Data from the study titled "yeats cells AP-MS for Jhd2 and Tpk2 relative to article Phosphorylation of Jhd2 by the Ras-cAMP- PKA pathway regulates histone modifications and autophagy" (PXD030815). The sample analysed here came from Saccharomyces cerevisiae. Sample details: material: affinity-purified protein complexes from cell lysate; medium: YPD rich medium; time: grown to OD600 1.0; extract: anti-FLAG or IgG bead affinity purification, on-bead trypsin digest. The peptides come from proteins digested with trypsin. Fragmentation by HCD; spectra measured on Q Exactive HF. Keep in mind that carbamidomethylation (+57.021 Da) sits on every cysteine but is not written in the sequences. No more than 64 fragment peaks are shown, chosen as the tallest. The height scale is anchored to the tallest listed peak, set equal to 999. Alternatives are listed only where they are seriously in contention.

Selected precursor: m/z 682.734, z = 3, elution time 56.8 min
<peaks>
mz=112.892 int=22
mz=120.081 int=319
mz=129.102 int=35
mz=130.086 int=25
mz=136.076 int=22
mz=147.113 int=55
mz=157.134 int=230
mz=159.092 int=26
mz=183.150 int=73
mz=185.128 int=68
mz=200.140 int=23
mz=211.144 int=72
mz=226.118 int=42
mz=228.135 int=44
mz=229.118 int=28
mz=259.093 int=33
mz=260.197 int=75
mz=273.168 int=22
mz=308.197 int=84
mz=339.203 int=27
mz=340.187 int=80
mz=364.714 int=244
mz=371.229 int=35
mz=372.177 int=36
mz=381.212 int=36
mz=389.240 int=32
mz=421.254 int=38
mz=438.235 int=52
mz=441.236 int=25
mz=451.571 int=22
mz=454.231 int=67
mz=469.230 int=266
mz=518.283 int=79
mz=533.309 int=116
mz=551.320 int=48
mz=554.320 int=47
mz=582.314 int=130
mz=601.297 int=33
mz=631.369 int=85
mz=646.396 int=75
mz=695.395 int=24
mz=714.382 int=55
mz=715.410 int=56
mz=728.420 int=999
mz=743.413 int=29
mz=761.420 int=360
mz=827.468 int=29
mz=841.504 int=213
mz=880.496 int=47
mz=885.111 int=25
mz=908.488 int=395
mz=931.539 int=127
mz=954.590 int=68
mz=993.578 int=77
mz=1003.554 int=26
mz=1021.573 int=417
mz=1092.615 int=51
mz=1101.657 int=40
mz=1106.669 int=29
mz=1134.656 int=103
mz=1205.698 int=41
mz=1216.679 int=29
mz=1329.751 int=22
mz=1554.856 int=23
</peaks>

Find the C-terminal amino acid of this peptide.
K (lysine).

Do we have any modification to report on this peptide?
No, nothing to report.

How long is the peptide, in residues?
It contains 18 residues.

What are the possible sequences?
AIPPLPQLDFLLPLEEIK, probability 99%

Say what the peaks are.
147.113: y1, 260.197: y2, 389.240: y3, 518.283: y4, 631.369: y5, 728.420: y6, 364.714: y6++, 841.504: y7, 421.254: y7++, 954.590: y8, 1101.657: y9, 1216.679: y10, 931.539: y16++, 185.128: b2, 1092.615: b10, 1205.698: b11, 129.102: y1-H2O, 130.086: y1-NH3, 371.229: y3-H2O, 157.134: a2, 183.150: int IP-CO, 211.144: int IP, 226.118: int PQ, 229.118: int LD, 259.093: int EE, 308.197: int IPP, 339.203: int LPQ, 340.187: int PLE, 372.177: int LEE, 454.231: int PQLD, 469.230: int PLEE, 533.309: int PPLPQ, 582.314: int PLEEI, 601.297: int PQLDF, 646.396: int PPLPQL, 714.382: int PQLDFL, 120.081: Imm-F

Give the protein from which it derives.
Mitochondrial peculiar membrane protein 1 (MPM1, P40364), residues 103 to 120.

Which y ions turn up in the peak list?
y1, y2, y3, y4, y5, y6, y7, y8, y9, y10 and y16.